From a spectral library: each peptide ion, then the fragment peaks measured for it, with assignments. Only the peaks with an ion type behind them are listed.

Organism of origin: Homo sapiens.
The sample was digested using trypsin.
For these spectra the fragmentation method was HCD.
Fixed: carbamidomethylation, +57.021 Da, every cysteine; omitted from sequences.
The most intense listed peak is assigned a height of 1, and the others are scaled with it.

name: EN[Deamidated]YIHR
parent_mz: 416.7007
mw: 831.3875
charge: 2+
msms:
- {mz: 110.07, intensity: 0.213, ann: "H immonium"}
- {mz: 112.09, intensity: 0.016, ann: "R-NH3 immonium"}
- {mz: 136.08, intensity: 0.670, ann: "Y immonium"}
- {mz: 157.11, intensity: 0.050, ann: "y1-H2O"}
- {mz: 158.09, intensity: 0.060, ann: "y1-NH3"}
- {mz: 175.12, intensity: 0.629, ann: "y1"}
- {mz: 217.08, intensity: 0.041, ann: "a2"}
- {mz: 227.07, intensity: 0.104, ann: "b2-H2O"}
- {mz: 245.08, intensity: 0.095, ann: "b2"}
- {mz: 251.15, intensity: 0.055, ann: "int(IH)"}
- {mz: 294.17, intensity: 0.131, ann: "y2-H2O"}
- {mz: 295.15, intensity: 0.044, ann: "y2-NH3"}
- {mz: 312.18, intensity: 1.000, ann: "y2"}
- {mz: 390.13, intensity: 0.020, ann: "b3-H2O"}
- {mz: 407.70, intensity: 0.092, ann: "parent-H2O^2"}
- {mz: 408.14, intensity: 0.014, ann: "b3"}
- {mz: 425.26, intensity: 0.418, ann: "y3"}
- {mz: 571.30, intensity: 0.017, ann: "y4-NH3"}
- {mz: 588.32, intensity: 0.268, ann: "y4"}
- {mz: 703.35, intensity: 0.084, ann: "y5"}
Confidence in the match: secure, 99%

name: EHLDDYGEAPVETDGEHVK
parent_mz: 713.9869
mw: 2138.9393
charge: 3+
msms:
- {mz: 147.11, intensity: 0.140, ann: "y1"}
- {mz: 169.13, intensity: 0.299, ann: "int(PV-CO)"}
- {mz: 187.07, intensity: 0.140, ann: "int(GE)"}
- {mz: 197.13, intensity: 0.192, ann: "int(PV)"}
- {mz: 246.18, intensity: 0.084, ann: "y2"}
- {mz: 249.10, intensity: 0.087, ann: "b2-H2O"}
- {mz: 267.11, intensity: 0.185, ann: "b2"}
- {mz: 285.16, intensity: 0.025, ann: "y5^2"}
- {mz: 326.17, intensity: 0.173, ann: "int(PVE)"}
- {mz: 380.19, intensity: 0.082, ann: "b3"}
- {mz: 427.22, intensity: 0.024, ann: "int(PVET)"}
- {mz: 448.71, intensity: 0.091, ann: "y8-H2O^2"}
- {mz: 477.21, intensity: 0.027, ann: "b4-H2O"}
- {mz: 480.19, intensity: 0.136, ann: "b8^2"}
- {mz: 515.71, intensity: 0.038, ann: "b9^2"}
- {mz: 546.77, intensity: 0.119, ann: "y10-H2O^2"}
- {mz: 555.78, intensity: 1.000, ann: "y10^2"}
- {mz: 564.23, intensity: 0.086, ann: "b10^2"}
- {mz: 569.30, intensity: 0.174, ann: "y5"}
- {mz: 591.29, intensity: 0.162, ann: "y11^2"}
- {mz: 592.23, intensity: 0.146, ann: "b5-H2O"}
- {mz: 610.25, intensity: 0.111, ann: "b5"}
- {mz: 684.33, intensity: 0.167, ann: "y6"}
- {mz: 707.98, intensity: 0.032, ann: "parent-H2O^3"}
- {mz: 755.30, intensity: 0.085, ann: "b6-H2O"}
- {mz: 773.31, intensity: 0.209, ann: "b6"}
- {mz: 785.38, intensity: 0.441, ann: "y7"}
- {mz: 812.32, intensity: 0.082, ann: "b7-H2O"}
- {mz: 830.33, intensity: 0.212, ann: "b7"}
- {mz: 896.40, intensity: 0.103, ann: "y8-H2O"}
- {mz: 914.42, intensity: 0.715, ann: "y8"}
- {mz: 941.35, intensity: 0.146, ann: "b8-H2O"}
- {mz: 959.37, intensity: 0.591, ann: "b8"}
- {mz: 1002.41, intensity: 0.029, ann: "a9"}
- {mz: 1012.40, intensity: 0.204, ann: "b9-H2O"}
- {mz: 1013.50, intensity: 0.296, ann: "y9"}
- {mz: 1030.41, intensity: 0.787, ann: "b9"}
- {mz: 1092.53, intensity: 0.074, ann: "y10-H2O"}
- {mz: 1110.54, intensity: 0.770, ann: "y10"}
- {mz: 1181.57, intensity: 0.034, ann: "y11"}
- {mz: 1226.54, intensity: 0.041, ann: "b11"}
Confidence in the match: secure, 99%

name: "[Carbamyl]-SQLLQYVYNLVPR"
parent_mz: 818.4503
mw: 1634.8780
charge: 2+
msms:
- {mz: 136.08, intensity: 0.072, ann: "Y immonium"}
- {mz: 175.12, intensity: 0.141, ann: "y1"}
- {mz: 241.09, intensity: 0.620, ann: "b2-H2O"}
- {mz: 242.15, intensity: 0.039, ann: "int(QL)"}
- {mz: 259.10, intensity: 0.515, ann: "b2"}
- {mz: 272.17, intensity: 0.865, ann: "y2"}
- {mz: 344.19, intensity: 0.135, ann: "a3"}
- {mz: 355.23, intensity: 0.031, ann: "int(QLL)"}
- {mz: 371.24, intensity: 0.266, ann: "y3"}
- {mz: 372.19, intensity: 1.000, ann: "b3"}
- {mz: 484.32, intensity: 0.071, ann: "y4"}
- {mz: 485.27, intensity: 0.293, ann: "b4"}
- {mz: 598.37, intensity: 0.142, ann: "y5"}
- {mz: 761.43, intensity: 0.470, ann: "y6"}
- {mz: 776.39, intensity: 0.255, ann: "b6"}
- {mz: 860.50, intensity: 0.387, ann: "y7"}
- {mz: 1023.57, intensity: 0.754, ann: "y8"}
- {mz: 1134.60, intensity: 0.198, ann: "y9-NH3"}
- {mz: 1151.62, intensity: 0.693, ann: "y9"}
Confidence in the match: secure, 99%